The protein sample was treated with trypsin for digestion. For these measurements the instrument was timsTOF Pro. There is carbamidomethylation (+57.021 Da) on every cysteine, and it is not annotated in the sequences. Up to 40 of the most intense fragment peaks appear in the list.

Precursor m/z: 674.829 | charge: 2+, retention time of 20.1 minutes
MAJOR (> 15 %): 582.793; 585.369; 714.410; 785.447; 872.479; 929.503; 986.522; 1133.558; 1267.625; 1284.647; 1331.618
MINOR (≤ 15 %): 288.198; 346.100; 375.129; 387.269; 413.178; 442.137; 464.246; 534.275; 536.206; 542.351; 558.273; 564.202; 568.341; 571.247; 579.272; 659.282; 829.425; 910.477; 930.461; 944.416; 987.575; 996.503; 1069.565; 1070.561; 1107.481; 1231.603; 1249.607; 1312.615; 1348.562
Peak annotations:
y2 +IR: 288.198
y3 +V: 387.269
y5 +PT: 585.369
y6 +E: 714.410
y7 +A: 785.447
y8 +S: 872.479
y9 +G: 929.503
y10 +G: 986.522
y11 +M[+15.9949]: 1133.558
b6: 564.202
y5-NH3: 568.341
y11-CH4SO: 1069.565
y11-H2O++: 558.273
b5-CH4SO: 413.178
b7-CH4SO: 571.247
a6: 536.206
y11-CH4SO isotope: 1070.561
Best candidate: TNM[+15.9949]GGSAEPTVIR (prob. 0.99)
Backbone bonds with an ion: 9 of 12 | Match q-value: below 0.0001 | Observed mass: 1347.643 Da | Order not shown by the fragments: T1-N2, P9-T10, I12-R13